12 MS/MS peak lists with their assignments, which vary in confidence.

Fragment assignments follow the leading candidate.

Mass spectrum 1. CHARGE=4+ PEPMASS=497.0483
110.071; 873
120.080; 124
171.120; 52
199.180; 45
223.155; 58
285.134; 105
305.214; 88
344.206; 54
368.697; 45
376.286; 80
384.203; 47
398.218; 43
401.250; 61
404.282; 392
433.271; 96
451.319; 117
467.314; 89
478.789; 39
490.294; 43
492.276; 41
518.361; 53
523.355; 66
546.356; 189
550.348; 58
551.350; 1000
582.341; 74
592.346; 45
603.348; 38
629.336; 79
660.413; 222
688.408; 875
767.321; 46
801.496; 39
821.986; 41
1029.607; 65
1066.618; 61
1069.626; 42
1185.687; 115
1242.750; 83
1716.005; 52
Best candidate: not identified

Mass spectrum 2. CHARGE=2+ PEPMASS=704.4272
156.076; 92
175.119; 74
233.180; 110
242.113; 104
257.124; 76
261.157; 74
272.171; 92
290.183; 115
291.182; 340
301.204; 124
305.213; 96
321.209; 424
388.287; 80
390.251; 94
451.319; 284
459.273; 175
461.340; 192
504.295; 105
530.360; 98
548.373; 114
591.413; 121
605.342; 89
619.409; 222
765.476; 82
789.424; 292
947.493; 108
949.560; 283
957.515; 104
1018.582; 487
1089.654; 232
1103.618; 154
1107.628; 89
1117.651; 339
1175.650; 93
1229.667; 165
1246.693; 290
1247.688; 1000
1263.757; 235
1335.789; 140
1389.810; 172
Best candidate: no peptide assigned

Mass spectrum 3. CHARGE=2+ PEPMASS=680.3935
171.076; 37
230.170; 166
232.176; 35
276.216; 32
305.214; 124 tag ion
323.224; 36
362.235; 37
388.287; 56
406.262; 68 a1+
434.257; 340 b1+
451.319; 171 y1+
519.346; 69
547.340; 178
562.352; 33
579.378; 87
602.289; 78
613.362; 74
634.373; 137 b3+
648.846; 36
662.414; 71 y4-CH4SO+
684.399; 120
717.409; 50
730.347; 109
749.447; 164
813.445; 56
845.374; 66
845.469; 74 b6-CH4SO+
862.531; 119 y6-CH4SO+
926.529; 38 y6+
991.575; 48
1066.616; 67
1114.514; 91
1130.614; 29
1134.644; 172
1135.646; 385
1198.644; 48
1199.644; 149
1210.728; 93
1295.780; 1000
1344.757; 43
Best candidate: [TMTpro]-EVTGAM[Oxidation]K[TMTpro]
P(correct): 0.30

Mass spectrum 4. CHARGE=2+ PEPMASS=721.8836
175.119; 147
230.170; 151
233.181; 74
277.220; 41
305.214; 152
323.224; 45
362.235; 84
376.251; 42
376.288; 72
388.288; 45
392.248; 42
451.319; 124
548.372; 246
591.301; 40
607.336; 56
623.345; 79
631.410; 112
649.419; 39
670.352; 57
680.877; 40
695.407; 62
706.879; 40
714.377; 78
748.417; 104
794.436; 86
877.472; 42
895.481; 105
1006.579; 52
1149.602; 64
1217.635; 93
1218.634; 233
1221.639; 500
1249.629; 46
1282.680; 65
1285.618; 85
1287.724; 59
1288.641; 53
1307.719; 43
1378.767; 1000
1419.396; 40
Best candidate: no peptide assigned

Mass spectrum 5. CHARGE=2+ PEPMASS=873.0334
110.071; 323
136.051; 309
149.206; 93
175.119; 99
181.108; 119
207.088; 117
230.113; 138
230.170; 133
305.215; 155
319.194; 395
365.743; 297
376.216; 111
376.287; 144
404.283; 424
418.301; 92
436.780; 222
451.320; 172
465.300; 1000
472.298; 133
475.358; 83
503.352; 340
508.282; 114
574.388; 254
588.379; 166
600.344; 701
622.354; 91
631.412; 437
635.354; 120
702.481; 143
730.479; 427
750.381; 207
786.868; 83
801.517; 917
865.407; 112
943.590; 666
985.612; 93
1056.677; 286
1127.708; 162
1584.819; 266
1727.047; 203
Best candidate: unknown

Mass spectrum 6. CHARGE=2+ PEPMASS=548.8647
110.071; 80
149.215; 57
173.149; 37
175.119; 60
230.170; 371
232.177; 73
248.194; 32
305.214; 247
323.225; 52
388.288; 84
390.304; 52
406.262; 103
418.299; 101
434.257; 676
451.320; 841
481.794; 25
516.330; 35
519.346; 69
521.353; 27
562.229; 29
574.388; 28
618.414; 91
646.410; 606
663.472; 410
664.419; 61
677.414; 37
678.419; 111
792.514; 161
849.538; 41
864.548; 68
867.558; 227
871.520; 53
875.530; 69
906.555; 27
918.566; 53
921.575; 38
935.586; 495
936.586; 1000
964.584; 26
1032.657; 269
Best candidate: none found

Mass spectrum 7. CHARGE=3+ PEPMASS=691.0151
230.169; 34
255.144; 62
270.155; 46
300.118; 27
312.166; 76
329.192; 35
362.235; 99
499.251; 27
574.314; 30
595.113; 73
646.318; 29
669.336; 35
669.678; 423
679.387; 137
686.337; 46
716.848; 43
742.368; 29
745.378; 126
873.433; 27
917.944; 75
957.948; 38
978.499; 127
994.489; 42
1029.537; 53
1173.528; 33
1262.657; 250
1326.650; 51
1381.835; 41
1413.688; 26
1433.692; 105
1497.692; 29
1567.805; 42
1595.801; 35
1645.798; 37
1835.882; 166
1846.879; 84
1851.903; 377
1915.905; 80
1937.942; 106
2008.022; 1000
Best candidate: no reliable match

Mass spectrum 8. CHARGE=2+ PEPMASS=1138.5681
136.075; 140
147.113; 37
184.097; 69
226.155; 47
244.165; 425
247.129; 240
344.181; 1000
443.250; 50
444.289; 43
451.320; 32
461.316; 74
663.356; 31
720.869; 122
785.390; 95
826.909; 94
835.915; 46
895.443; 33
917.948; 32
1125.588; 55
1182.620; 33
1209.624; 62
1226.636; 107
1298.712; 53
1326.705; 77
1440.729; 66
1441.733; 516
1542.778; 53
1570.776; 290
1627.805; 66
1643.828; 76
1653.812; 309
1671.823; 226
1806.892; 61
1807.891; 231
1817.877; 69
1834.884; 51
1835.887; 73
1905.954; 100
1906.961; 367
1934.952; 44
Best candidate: unassigned

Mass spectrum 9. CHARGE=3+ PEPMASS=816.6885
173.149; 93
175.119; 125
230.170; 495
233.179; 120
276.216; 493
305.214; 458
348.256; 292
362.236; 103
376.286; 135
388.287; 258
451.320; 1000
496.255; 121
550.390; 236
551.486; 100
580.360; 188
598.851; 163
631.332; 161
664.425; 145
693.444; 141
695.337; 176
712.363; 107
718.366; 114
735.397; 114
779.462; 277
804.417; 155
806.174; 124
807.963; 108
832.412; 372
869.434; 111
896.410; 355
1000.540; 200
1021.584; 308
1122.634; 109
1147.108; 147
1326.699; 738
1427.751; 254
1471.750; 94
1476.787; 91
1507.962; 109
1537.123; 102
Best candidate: no reliable match

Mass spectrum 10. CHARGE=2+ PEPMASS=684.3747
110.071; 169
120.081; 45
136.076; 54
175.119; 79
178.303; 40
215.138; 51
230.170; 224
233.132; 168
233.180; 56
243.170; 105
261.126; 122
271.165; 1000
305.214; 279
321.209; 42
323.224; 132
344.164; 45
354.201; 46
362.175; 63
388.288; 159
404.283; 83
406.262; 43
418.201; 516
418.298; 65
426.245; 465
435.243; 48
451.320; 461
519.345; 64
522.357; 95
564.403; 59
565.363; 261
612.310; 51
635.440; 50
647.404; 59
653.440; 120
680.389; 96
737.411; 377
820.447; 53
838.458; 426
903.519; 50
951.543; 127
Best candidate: no peptide assigned

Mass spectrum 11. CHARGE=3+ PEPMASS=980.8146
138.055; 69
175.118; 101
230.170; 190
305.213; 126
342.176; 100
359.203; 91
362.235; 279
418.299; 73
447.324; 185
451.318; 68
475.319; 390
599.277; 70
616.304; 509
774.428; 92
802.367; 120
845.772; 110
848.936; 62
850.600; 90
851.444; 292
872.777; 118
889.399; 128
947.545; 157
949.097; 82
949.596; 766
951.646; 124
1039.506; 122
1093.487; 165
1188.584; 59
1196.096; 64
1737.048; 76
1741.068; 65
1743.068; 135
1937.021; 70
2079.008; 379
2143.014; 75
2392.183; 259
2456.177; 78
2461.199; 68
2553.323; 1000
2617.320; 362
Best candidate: none found

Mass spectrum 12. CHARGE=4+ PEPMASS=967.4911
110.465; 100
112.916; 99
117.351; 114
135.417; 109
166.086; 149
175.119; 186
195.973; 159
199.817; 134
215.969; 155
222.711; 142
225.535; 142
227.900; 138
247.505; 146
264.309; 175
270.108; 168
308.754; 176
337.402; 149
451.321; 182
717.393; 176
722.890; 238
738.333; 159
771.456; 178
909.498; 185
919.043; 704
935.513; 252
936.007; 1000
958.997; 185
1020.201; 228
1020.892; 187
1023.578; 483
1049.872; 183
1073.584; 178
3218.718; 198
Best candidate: no peptide assigned

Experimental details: Material from Mus musculus was analysed. Proteins were proteolysed with trypsin. Measured on Orbitrap Fusion Lumos.